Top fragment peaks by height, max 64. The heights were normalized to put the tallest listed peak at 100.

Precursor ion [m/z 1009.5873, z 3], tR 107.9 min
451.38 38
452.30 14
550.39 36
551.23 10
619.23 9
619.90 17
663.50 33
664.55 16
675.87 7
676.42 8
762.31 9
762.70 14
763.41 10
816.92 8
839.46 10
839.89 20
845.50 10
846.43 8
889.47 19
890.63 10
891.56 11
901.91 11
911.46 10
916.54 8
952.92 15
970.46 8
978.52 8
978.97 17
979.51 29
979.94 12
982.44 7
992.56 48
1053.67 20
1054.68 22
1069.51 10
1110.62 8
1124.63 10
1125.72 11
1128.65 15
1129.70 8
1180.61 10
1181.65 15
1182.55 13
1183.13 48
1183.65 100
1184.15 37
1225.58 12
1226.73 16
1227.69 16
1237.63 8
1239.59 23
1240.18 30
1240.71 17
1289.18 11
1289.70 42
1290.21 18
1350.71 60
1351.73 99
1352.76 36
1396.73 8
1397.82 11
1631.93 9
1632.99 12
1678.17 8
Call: (tmtpro)-NLTFEEAAGLPLAGLTAYQVIVK(tmtpro) - confident
Modifications: a TMTpro tag on the N-terminus and a TMTpro tag on K23 | Monoisotopic mass: 3025.7349 Da | Precursor error: +1.7 ppm | Intensity explained: 35% | Cleavages seen: 11 of 22 | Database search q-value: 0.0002 | Protein: Bifunctional protein: zinc-containing alcohol dehydrogenase, quinone oxidoreductase (NADPH:quinone reductase), Similar to arginate lyase (KY5_1547c, A0A291Q4Z3) | Organism: Streptomyces formicae | Measured neutral mass: 3025.740 Da | Residues whose order the peaks leave open: N1-A8, P11-A13, G14-L15, T16-A17
What each peak is: [(451.38, "y1"), (452.30, "y1 13C"), (550.39, "y2"), (551.23, "y2 13C"), (663.50, "y3"), (664.55, "y3 13C"), (675.87, "b10(2+)"), (762.70, "y4"), (763.41, "b4-NH3"), (816.92, "b13(2+)"), (839.46, "y13(2+)"), (890.63, "y5"), (891.56, "b5-H2O"), (901.91, "b15(2+)"), (978.52, "b17-H2O(2+)"), (1053.67, "y6"), (1069.51, "b18(2+)"), (1124.63, "y7 or y19(2+)"), (1180.61, "b8"), (1183.13, "b20(2+)"), (1237.63, "b9"), (1289.18, "b22(2+)"), (1350.71, "b10"), (1631.93, "b13"), (1632.99, "b13 13C")]

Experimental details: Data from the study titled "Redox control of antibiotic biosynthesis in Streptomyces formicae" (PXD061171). The biological material was derived from Streptomyces formicae. Conditions of this sample: material: whole-cell biomass; medium: SFM agar; time: 5 days growth. Protease: trypsin. The instrument in this experiment was Orbitrap Eclipse; ions were fragmented by CID. MS2 resolution: low (0.5 m/z tolerance).